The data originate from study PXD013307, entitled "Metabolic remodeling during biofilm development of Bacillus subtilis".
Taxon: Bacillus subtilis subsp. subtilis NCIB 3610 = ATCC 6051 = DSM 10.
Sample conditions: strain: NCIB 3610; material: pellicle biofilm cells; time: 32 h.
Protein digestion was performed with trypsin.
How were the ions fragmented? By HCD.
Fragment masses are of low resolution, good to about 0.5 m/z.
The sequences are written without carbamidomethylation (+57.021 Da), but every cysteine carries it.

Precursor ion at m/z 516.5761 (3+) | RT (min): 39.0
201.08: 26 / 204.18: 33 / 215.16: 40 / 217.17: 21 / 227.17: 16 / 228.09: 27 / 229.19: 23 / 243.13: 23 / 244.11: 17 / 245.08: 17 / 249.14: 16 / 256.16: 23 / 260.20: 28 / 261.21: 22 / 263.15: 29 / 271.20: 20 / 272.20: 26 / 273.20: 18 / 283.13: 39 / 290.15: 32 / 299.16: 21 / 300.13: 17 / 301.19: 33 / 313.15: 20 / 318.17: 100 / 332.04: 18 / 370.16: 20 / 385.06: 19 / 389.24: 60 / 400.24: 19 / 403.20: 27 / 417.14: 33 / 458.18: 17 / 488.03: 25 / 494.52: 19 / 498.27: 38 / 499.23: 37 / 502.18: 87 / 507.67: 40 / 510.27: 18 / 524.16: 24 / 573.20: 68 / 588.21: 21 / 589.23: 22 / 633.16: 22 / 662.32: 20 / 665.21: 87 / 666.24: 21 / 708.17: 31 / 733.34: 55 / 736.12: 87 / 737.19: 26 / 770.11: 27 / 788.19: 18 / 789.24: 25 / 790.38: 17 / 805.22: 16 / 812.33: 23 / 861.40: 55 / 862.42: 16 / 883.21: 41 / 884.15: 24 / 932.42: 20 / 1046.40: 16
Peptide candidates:
#1 RDEDGYFYIVDR | secure
Mods: none; Elemental formula: C69H98N18O23; Matched intensity: 32%; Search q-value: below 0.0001; Protein: Long-chain-fatty-acid--CoA ligase (lcfB, O07610); Measured neutral mass: 1546.706 Da
Peak assignments:
  201.08 b3++
  290.15 y2
  389.24 y3
  488.03 y7++ or a4
  502.18 y4
  573.20 b5
  665.21 y5
  666.24 y5 isotope
  736.12 b6
  737.19 b6 isotope
  812.33 y6
  883.21 b7
  884.15 b7 isotope
  1046.40 b8